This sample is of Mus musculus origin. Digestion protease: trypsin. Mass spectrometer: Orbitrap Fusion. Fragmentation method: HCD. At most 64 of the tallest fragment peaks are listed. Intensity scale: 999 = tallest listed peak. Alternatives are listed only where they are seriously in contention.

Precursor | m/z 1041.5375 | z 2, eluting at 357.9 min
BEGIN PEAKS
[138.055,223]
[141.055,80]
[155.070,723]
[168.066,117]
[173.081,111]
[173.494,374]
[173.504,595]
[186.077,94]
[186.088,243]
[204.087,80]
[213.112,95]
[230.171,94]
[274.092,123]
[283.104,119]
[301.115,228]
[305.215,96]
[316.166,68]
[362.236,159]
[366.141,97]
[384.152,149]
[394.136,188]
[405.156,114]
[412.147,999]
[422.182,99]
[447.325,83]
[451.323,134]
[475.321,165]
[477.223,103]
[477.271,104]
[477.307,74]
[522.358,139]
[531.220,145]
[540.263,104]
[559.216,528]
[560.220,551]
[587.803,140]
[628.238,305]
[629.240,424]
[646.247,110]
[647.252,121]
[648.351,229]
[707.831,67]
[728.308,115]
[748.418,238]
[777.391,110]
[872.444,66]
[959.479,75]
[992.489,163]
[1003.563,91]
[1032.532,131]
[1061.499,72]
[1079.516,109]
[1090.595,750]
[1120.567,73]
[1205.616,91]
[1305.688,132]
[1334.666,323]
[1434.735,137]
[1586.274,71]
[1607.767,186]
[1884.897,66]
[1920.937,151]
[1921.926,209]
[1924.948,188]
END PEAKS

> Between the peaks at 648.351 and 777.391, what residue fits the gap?
Between the peaks lies a gap of 129.040, matching glutamate (E), for which the residue mass is 129.043.

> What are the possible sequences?
(+304.21)-GLGTDEDSLIEIIC(+57.02)SR, probability 0.99

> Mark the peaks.
| m/z | ion |
|---|---|
| 305.215 | whole tag |
| 362.236 | b1 |
| 405.156 | y3-NH3 |
| 422.182 | y3 |
| 447.325 | a2 |
| 475.321 | b2 |
| 648.351 | y5 |
| 748.418 | b5 |
| 777.391 | y6 |
| 992.489 | b7 |
| 1003.563 | y8 |
| 1032.532 | prec-H2O++ |
| 1079.516 | b8 |
| 1090.595 | y9 |
| 1205.616 | y10 |
| 1305.688 | b10 |
| 1334.666 | y11 |
| 1434.735 | b11 |
| 1607.767 | y14 |

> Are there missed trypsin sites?
No.

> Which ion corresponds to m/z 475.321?
Ion: b2. m/z: 475.321. Corresponds to the first 2 residues (GL), charge 1+.